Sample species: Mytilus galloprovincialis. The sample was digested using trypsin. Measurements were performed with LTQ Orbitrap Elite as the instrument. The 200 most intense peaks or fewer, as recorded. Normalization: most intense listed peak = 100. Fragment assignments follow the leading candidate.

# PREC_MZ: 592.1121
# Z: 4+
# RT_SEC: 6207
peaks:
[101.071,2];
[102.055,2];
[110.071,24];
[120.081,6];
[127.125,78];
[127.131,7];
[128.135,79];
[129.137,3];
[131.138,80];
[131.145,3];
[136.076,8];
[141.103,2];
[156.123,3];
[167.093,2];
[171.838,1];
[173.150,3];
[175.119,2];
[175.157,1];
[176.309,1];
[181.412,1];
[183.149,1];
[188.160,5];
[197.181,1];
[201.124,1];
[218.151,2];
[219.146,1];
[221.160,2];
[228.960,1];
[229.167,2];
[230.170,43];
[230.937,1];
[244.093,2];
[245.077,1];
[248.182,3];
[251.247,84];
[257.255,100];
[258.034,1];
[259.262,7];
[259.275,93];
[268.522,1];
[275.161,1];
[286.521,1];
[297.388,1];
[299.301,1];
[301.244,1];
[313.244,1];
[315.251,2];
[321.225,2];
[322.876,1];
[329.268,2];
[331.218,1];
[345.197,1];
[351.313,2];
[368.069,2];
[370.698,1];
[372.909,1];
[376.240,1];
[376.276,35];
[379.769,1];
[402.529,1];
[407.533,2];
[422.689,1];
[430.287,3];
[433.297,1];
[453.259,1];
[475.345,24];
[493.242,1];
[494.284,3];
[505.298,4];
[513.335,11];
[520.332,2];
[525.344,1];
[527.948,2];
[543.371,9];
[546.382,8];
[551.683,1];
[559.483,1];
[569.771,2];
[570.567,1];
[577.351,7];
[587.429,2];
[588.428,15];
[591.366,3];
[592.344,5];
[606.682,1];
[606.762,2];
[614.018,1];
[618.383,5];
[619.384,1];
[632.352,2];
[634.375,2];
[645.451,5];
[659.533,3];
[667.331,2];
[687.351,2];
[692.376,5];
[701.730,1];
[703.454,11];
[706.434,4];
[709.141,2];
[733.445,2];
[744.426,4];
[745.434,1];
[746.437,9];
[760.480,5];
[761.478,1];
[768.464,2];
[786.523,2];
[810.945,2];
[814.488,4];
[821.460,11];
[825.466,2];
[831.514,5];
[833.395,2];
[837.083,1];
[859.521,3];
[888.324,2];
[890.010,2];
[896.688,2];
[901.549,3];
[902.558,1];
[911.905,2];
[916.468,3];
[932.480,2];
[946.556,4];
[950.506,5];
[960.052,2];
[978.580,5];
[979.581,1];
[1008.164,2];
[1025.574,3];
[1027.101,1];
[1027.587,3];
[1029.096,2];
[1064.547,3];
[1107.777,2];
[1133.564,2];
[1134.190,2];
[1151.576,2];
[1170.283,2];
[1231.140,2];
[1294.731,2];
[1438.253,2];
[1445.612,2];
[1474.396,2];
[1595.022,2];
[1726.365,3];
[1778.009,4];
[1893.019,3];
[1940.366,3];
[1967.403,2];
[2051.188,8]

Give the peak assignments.
101.071 = immonium Q, 102.055 = immonium E, 120.081 = immonium F, 127.125 = reporter, 127.131 = reporter, 128.135 = reporter, 129.137 = reporter, 131.138 = reporter, 131.145 = reporter, 230.170 = tag ion, 376.276 = y1, 475.345 = y2, 587.429 = b1, 588.428 = y3, 703.454 = y4, 786.523 = b3, 814.488 = y5-NH3, 831.514 = y5, 890.010 = y11^2, 901.549 = b4, 902.558 = b4 13C, 978.580 = y6, 979.581 = y6 13C, 1778.009 = b9

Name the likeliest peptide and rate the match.
[TMT6plex]-K[TMT6plex]QADK[TMT6plex]EFQDLVK[TMT6plex], secure, 99%
Probably co-isolated: [TMT6plex]-SILYDENSIHK[TMT6plex] [z=3] - 430.287 = b2, 513.335 = y2, 543.371 = b3, 706.434 = b4, 821.460 = b5, 950.506 = b6, 1064.547 = b7, 1151.576 = b8